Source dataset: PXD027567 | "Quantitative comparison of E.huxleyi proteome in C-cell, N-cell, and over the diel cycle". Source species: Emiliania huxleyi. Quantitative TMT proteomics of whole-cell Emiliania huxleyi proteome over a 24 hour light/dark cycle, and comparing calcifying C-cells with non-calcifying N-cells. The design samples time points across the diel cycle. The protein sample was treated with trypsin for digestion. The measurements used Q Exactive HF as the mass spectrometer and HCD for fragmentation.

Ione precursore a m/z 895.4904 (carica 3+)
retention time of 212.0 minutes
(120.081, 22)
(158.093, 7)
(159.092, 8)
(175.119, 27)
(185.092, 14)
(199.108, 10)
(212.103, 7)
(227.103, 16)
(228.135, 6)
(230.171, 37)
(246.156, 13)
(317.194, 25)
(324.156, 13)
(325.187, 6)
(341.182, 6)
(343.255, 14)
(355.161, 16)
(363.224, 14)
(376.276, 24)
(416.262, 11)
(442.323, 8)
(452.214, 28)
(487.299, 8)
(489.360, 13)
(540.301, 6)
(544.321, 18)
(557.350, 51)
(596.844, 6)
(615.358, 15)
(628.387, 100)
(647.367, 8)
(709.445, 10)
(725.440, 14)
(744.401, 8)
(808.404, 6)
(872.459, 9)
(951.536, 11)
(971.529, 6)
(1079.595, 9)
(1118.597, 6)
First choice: (tmt)-LVDAPPEQLTTTAFVQEAGAVAAR [confident]
Modifications: a TMT 6/10/11-plex tag on the N-terminus
Elemental formula: C116[13C]4H195N30[15N]O38
Monoisotopic mass: 2683.4384 Da
Error: +4.1 ppm
Matched intensity: 80%
Bond coverage: 18 of 23
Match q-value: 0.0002
Stretches of unproven order: P6-E7, L9-A13
Explained peaks:
mz,ion
628.387,b4
557.350,b3
230.171,whole tag
452.214,internal-PPEQ
175.119,y1
317.194,y3
120.081,F immonium
544.321,y6
355.161,internal-PEQ
227.103,internal-PE
615.358,y7
725.440,b5
343.255,b1
324.156,internal-PPE
246.156,y2
951.536,b7
416.262,y4
199.108,internal-PE-CO
1079.595,b8
872.459,y9
744.401,y8
442.323,b2
487.299,y5
158.093,y1-NH3
971.529,y10
228.135,internal-VQ
1118.597,y11